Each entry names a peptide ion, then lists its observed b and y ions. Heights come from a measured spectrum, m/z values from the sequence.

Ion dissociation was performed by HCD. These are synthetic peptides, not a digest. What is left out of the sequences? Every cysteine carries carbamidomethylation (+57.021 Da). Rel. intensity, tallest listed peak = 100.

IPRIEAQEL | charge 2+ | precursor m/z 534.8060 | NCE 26
132.102/24.0 [y1] 211.144/2.0 [b2] 261.145/15.0 [y2] 340.708/3.0 [b6²⁺] 367.245/4.0 [b3]
389.203/3.0 [y3] 404.737/27.0 [b7²⁺] 469.259/48.0 [b8²⁺] 478.264/9.0 [y8²⁺] 480.329/3.0 [b4]
609.372/22.0 [b5] 680.409/30.0 [b6] 808.468/100.0 [b7] 858.468/4.0 [y7] 937.510/52.0 [b8]
955.521/19.0 [y8]

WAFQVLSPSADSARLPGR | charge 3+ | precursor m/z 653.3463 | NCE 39
165.100/28.0 [y3²⁺] 175.119/46.0 [y1] 232.140/4.0 [y2] 258.124/72.0 [b2] 329.193/33.0 [y3]
335.211/4.0 [y6²⁺] 378.727/93.0 [y7²⁺] 405.192/21.0 [b3] 436.241/3.0 [y8²⁺] 442.277/19.0 [y4]
471.759/4.0 [y9²⁺] 515.275/7.0 [y10²⁺] 533.251/5.0 [b4] 563.802/90.0 [y11²⁺] 607.318/91.0 [y12²⁺]
632.319/4.0 [b5] 663.860/100.0 [y13²⁺] 713.394/64.0 [y14²⁺] 756.448/16.0 [y7] 777.423/26.0 [y15²⁺]
850.958/17.0 [y16²⁺] 871.474/4.0 [y8] 886.476/20.0 [y17²⁺] 1029.544/5.0 [y10] 1087.557/3.0 [b10]
1126.596/9.0 [y11] 1213.628/7.0 [y12] 1326.712/3.0 [y13]

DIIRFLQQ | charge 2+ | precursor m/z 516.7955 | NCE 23
147.076/62.0 [y1] 229.118/32.0 [b2] 275.135/19.0 [y2] 342.202/4.0 [b3] 379.732/4.0 [b6²⁺]
402.740/4.0 [y6²⁺] 443.761/13.0 [b7²⁺] 498.303/13.0 [b4] 535.287/5.0 [y4] 645.372/9.0 [b5]
691.389/20.0 [y5] 758.456/59.0 [b6] 804.473/50.0 [y6] 886.515/100.0 [b7]

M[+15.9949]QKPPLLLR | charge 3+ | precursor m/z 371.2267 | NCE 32
175.119/36.0 [y1] 201.147/2.0 [y3²⁺] 251.128/11.0 [b4²⁺] 276.101/9.0 [b2] 288.203/42.0 [y2]
299.655/3.0 [b5²⁺] 306.216/8.0 [y5²⁺] 354.742/27.0 [y6²⁺] 401.287/100.0 [y3] 404.196/7.0 [b3]
418.789/2.0 [y7²⁺] 501.249/15.0 [b4] 514.371/30.0 [y4] 611.424/32.0 [y5] 708.477/21.0 [y6]